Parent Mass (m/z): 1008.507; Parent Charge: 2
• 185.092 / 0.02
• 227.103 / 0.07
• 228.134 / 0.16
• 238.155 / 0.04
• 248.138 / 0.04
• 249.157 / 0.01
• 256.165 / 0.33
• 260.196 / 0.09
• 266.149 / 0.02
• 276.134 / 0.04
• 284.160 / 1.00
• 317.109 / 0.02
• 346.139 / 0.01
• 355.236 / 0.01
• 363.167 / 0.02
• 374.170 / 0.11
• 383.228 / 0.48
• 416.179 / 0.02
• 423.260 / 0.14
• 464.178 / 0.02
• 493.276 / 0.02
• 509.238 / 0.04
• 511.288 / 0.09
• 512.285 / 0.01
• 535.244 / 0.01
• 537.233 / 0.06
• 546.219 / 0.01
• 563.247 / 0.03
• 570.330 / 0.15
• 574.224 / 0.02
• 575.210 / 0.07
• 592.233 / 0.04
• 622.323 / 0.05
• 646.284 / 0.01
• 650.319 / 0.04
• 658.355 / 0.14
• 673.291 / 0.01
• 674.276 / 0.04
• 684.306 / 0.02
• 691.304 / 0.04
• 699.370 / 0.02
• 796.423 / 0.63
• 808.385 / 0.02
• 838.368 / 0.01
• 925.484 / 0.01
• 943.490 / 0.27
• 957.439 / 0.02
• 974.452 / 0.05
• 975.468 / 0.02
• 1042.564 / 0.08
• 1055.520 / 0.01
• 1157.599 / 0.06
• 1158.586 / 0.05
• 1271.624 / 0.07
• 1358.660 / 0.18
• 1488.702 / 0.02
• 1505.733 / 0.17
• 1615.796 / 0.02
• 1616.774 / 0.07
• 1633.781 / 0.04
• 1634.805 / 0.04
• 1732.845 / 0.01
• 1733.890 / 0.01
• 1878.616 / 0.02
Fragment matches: y2 +LK (260.196) | y3 +Y (423.260) | y4 +F (570.330) | y5 +E (699.370) | y6 +P (796.423) | y7 +F (943.490) | y8 +V (1042.564) | y9 +D (1157.599) | y10 +N (1271.624) | y11 +S (1358.660) | y12 +F (1505.733) | y13 +Q (1633.781) | y14 +V (1732.845) | b2 +(fo)-VG (185.092) | b3 +V (284.160) | b4 +V (383.228) | b5 +Q (511.288) | b6 +F (658.355) | b9 +SND (974.452) | y7-H2O (925.484) | y12-NH3 (1488.702) | y13-H2O (1615.796) | y13-NH3 (1616.774) | y13-H2O++ (808.385) | b3-H2O (266.149) | b5-H2O (493.276) | b9-NH3 (957.439) | b10-H2O (1055.520) | a3 (256.165) | a4 (355.236) | int(PE) (227.103) | int(VQ) (228.134) | int(QF-CO) (248.138) | int(QF) (276.134) | int(SND) (317.109) | int(QFS) (363.167) | int(FPE) (374.170) | int(SNDV) (416.179) | int(FSND) (464.178) | int(PEFY) (537.233) | int(PEFYL) (650.319)
Possible identities:
1) (fo)-VGVVQFSNDVFPEFYLK [fairly high]
Modifications: formylation on the N-terminus; Intensity explained: 89%; Backbone bonds with an ion: 14 of 16; Protein's organism: Homo sapiens

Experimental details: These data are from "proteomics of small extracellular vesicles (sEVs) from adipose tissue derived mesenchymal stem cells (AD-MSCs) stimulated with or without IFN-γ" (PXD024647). Sample source (organism): Homo sapiens. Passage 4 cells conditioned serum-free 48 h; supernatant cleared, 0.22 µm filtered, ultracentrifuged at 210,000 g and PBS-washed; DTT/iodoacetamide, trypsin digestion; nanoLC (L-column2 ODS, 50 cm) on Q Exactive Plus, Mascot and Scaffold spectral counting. Sample details: strain: adipose tissue-derived mesenchymal stem cells (passage 4); material: small extracellular vesicles from culture supernatant; treatment: none (control); medium: serum-free advanced DMEM with GlutaMAX; time: 48 h conditioning; extract: ultracentrifugation-enriched small extracellular vesicles, tryptic digest. Digestion was done with trypsin.